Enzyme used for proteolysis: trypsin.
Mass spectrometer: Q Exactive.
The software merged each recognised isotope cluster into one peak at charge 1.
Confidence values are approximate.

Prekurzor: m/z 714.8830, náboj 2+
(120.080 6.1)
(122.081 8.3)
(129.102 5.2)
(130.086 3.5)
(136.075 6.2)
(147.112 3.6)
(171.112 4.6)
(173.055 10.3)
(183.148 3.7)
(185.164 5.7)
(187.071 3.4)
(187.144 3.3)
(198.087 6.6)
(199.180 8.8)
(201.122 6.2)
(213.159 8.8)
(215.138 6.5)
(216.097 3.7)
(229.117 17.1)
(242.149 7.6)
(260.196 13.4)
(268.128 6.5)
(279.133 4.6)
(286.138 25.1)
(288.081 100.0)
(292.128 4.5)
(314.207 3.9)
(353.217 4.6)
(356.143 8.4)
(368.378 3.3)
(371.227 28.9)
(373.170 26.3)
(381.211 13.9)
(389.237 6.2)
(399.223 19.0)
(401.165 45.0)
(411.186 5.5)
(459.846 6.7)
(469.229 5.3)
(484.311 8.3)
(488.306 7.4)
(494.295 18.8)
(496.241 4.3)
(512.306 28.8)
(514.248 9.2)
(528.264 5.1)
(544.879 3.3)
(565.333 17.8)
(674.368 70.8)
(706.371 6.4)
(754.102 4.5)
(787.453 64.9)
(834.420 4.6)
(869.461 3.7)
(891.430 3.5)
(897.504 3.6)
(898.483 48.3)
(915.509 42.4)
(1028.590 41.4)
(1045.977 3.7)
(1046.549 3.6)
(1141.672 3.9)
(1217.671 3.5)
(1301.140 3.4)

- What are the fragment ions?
  y1 at 147.112 | y2 at 260.196 | y3 at 389.237 | y4 at 488.306 | y6 at 674.368 | y7 at 787.453 | y8 at 915.509 | y9 at 1028.590 | y10 at 1141.672 | b2 at 173.055 | b3 at 288.081 | b4 at 401.165 | b5 at 514.248 | y1-H2O at 129.102 | y1-NH3 at 130.086 | y3-H2O at 371.227 | y8-H2O at 897.504 | y8-NH3 at 898.483 | b5-H2O at 496.241 | a4 at 373.170 | prec-NH3^2 at 706.371 | internal IG at 171.112 | internal GE at 187.071 | internal DL-CO at 201.122 | internal DL at 229.117 | internal LQ at 242.149 | internal GDL at 286.138 | internal GDLL at 399.223

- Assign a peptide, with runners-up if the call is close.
  DGDLLQIGEVELK, confident, 99%

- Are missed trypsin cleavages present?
  It has none.

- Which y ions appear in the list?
  y1, y2, y3, y4, y6, y7, y8, y9 and y10.